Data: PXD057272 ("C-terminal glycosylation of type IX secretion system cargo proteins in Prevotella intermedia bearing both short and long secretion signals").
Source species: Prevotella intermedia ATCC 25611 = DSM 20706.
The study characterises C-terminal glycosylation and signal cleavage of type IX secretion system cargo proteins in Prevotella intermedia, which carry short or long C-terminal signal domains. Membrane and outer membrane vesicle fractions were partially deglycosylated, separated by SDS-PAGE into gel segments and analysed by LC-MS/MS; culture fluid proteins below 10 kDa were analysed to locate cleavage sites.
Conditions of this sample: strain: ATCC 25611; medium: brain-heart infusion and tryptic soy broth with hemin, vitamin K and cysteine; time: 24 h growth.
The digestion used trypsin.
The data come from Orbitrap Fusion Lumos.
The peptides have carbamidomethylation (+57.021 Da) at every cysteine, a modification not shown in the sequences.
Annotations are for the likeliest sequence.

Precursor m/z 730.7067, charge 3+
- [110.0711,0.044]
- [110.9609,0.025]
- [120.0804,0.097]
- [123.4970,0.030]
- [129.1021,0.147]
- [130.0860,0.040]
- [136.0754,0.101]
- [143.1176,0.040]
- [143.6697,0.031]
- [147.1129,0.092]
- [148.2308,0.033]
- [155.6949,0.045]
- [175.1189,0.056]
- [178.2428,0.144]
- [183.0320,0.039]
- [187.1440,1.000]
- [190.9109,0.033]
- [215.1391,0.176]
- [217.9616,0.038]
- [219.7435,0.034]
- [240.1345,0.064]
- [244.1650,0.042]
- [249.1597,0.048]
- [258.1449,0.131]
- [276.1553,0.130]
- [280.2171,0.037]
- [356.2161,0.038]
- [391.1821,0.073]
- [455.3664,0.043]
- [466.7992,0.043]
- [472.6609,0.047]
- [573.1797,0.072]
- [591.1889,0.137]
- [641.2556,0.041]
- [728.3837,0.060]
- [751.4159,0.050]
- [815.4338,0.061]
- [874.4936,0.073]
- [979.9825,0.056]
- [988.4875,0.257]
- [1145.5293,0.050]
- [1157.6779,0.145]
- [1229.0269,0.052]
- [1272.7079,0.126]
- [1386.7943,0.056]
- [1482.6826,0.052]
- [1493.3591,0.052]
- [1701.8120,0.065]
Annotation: {"a2": 187.1440, "y18 2+": 988.4875, "b2": 215.1391, "y1-H2O": 129.1021, "y10": 1157.6779, "y2-H2O": 258.1449, "y2": 276.1553, "y11": 1272.7079, "y1": 147.1129, "y7": 874.4936, "y3": 391.1821, "y14 2+": 815.4338, "y6-H2O": 728.3837, "y18-NH3 2+": 979.9825, "y1-NH3": 130.0860, "int. ELL": 356.2161}
ID: TISGSDEDIDGLIKELLDEK [0.90]
Mods: none | Formula: C93H156N22O38 | Theoretical neutral mass: 2189.0951 Da | Measured neutral mass: 2189.098 Da | Order not fixed by the main ion series: T1-I2, S3-D6, E7-I9, G11-I13, K14-L17